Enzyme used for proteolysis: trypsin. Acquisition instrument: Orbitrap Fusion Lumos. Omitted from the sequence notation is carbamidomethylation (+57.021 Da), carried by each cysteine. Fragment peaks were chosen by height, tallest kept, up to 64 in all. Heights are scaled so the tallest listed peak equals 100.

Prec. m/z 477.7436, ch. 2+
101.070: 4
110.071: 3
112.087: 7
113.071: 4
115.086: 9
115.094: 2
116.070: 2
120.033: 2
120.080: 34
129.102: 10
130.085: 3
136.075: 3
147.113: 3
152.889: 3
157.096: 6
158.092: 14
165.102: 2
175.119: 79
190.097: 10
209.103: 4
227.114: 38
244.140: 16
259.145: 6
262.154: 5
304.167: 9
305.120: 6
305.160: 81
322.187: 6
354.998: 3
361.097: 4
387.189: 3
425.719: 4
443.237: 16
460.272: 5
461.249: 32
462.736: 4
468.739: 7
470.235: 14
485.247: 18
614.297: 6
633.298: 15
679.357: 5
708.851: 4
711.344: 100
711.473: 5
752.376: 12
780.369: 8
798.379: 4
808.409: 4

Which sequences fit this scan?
{"SRPEYFR": "99%"}

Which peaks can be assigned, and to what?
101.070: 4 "unassigned"
110.071: 3 "unassigned"
112.087: 7 "imm. R-NH3"
113.071: 4 "unassigned"
115.086: 9 "unassigned"
115.094: 2 "unassigned"
116.070: 2 "unassigned"
120.033: 2 "unassigned"
120.080: 34 "imm. F"
129.102: 10 "unassigned"
130.085: 3 "unassigned"
136.075: 3 "imm. Y"
147.113: 3 "unassigned"
152.889: 3 "unassigned"
157.096: 6 "unassigned"
158.092: 14 "y1-NH3"
165.102: 2 "unassigned"
175.119: 79 "y1"
190.097: 10 "unassigned"
209.103: 4 "unassigned"
227.114: 38 "b2-NH3"
244.140: 16 "b2"
259.145: 6 "unassigned"
262.154: 5 "unassigned"
304.167: 9 "unassigned"
305.120: 6 "unassigned"
305.160: 81 "y2-NH3"
322.187: 6 "y2"
354.998: 3 "unassigned"
361.097: 4 "unassigned"
387.189: 3 "unassigned"
425.719: 4 "unassigned"
443.237: 16 "unassigned"
460.272: 5 "unassigned"
461.249: 32 "unassigned"
462.736: 4 "unassigned"
468.739: 7 "parent-H2O^2+"
470.235: 14 "b4"
485.247: 18 "y3"
614.297: 6 "y4"
633.298: 15 "b5"
679.357: 5 "unassigned"
708.851: 4 "unassigned"
711.344: 100 "y5"
711.473: 5 "unassigned"
752.376: 12 "a6"
780.369: 8 "b6"
798.379: 4 "unassigned"
808.409: 4 "unassigned"

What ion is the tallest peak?
m/z 711.344 is y5: the last 5 residues (PEYFR), charge 1+.

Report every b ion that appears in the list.
b2, b4, b5 and b6.